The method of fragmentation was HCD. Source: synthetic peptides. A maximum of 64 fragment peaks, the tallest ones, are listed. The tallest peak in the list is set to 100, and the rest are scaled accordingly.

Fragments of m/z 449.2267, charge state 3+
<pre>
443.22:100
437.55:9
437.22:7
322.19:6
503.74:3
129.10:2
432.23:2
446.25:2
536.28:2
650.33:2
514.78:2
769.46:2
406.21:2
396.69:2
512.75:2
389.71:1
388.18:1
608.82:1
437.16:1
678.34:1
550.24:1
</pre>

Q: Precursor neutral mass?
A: It is 1344.658 Da, since (m/z − 1.00728) × 3 gives that value.

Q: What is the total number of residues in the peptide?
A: The peptide is 11 residues long.

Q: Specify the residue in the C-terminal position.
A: Arginine (R)

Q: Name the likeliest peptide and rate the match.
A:
- EGMHLKNVDFR: 99%

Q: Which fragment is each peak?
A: 322.19 y_2, 389.71 y_6^2, 396.69 b_7-H2O^2, 406.21 y_10^3, 437.16 b_4-H2O, 437.22 y_3, 443.22 precursor-H2O^3, 446.25 y_7^2, 503.74 b_9-H2O^2, 512.75 b_9^2, 514.78 y_8^2, 536.28 y_4, 550.24 b_5-H2O, 608.82 y_10^2, 650.33 y_5, 678.34 b_6-H2O